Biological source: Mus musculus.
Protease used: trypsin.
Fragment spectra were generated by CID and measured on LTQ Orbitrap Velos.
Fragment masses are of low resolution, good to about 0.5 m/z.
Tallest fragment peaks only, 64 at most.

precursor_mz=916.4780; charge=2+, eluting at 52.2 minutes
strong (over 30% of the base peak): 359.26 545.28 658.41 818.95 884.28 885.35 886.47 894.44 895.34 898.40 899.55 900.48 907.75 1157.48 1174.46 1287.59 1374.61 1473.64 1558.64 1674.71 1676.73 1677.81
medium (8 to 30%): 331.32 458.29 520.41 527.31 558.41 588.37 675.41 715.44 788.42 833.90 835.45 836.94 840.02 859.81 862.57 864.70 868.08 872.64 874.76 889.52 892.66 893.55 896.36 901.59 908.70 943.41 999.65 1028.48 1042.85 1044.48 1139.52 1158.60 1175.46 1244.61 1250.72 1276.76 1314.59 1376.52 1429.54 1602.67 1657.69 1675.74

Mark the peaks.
{"y5": 588.37, "y6 +S": 675.41, "y7 +L": 788.42, "y8 +T": 889.52, "y10 +GC[Nethylmaleimide]": 1174.46, "y11 +L": 1287.59, "y12 +S": 1374.61, "y13 +V": 1473.64, "b1 +[TMT6plex]-E": 359.26, "b2 +V": 458.29, "b3 +S": 545.28, "b4 +L": 658.41, "b5 +G": 715.44, "b6 +C[Nethylmaleimide]": 943.41, "b7 +T": 1044.48, "b8 +L": 1157.48, "b9 +S": 1244.61, "b11 +GQ": 1429.54, "b12 +E": 1558.64, "b13 +V": 1657.69, "b3-H2O": 527.31, "b8-H2O": 1139.52, "parent-H2O^2": 907.75, "b8+i": 1158.60, "y10+i": 1175.46}

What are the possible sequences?
[TMT6plex]-EVSLGC[Nethylmaleimide]TLSGQEVR
Conf.: 0.99